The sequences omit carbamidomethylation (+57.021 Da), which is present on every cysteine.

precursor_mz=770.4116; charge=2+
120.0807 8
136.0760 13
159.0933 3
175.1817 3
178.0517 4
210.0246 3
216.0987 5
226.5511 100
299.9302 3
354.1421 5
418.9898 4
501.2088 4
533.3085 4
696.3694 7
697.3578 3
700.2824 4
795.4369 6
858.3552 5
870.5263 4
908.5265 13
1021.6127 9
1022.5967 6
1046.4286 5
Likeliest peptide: EGQGFILVYSIASR (0.90)
Modified residues: none | Elemental formula: C70H110N18O21 | Error: -0.4 ppm | Explained intensity: 31% | Order not shown by the fragments: E1-F5, S10-R14
Peak labels:
120.0807 8 F immonium
136.0760 13 Y immonium
159.0933 3 ?
175.1817 3 ?
178.0517 4 ?
210.0246 3 ?
216.0987 5 ?
226.5511 100 ?
299.9302 3 ?
354.1421 5 b4-H2O
418.9898 4 ?
501.2088 4 b5-H2O
533.3085 4 y5
696.3694 7 y6
697.3578 3 ?
700.2824 4 ?
795.4369 6 y7
858.3552 5 ?
870.5263 4 ?
908.5265 13 y8
1021.6127 9 y9
1022.5967 6 ?
1046.4286 5 ?

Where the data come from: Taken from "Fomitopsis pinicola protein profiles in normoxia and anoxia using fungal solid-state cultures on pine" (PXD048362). The biological source of the sample is Fomitopsis pinicola. Proteolysis was carried out with trypsin. The measurements were made on Orbitrap Exploris 480.